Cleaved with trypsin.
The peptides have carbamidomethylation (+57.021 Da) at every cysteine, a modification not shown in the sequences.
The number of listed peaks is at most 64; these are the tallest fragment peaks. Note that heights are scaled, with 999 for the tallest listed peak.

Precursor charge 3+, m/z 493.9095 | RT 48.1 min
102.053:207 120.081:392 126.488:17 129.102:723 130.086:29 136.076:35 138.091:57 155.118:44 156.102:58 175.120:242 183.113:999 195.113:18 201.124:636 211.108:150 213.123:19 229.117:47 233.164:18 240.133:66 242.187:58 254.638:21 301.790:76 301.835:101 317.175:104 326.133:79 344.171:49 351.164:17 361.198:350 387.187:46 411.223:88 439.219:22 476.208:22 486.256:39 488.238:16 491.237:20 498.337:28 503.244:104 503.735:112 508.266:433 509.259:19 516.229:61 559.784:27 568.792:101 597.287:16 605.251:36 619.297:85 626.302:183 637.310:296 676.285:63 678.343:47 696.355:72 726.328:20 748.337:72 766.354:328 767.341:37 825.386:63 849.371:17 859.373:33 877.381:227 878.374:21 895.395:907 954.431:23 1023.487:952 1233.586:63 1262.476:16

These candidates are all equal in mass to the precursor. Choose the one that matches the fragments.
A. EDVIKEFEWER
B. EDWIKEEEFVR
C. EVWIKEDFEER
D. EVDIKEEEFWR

Selected: D, EVDIKEEEFWR.

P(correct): 0.99
Fragment assignments:
120.081: imm(F)
175.120: y1
201.124: a2
211.108: b2-H2O
229.117: b2
242.187: int(IK)
254.638: y3^2+
326.133: b3-H2O
344.171: y2-NH3
361.198: y2
439.219: b4-H2O
488.238: precursor-NH3^3+
491.237: y3-NH3
503.244: y7-H2O^2+
503.735: y7-NH3^2+
508.266: y3
516.229: int(KEEE)
559.784: y8-H2O^2+
568.792: y8^2+
619.297: y4-H2O
626.302: y9^2+
637.310: y4
696.355: b6-H2O
748.337: y5-H2O
766.354: y5
825.386: b7-H2O
877.381: y6-H2O
878.374: y6-NH3
895.395: y6
954.431: b8-H2O
1023.487: y7
1233.586: y9-H2O
Apparently also in the isolation window: TTPSVVAFAEDGER/3 at m/z 493.57, with b4 387.187, y4 476.208, b5 486.256, y5 605.251, y6 676.285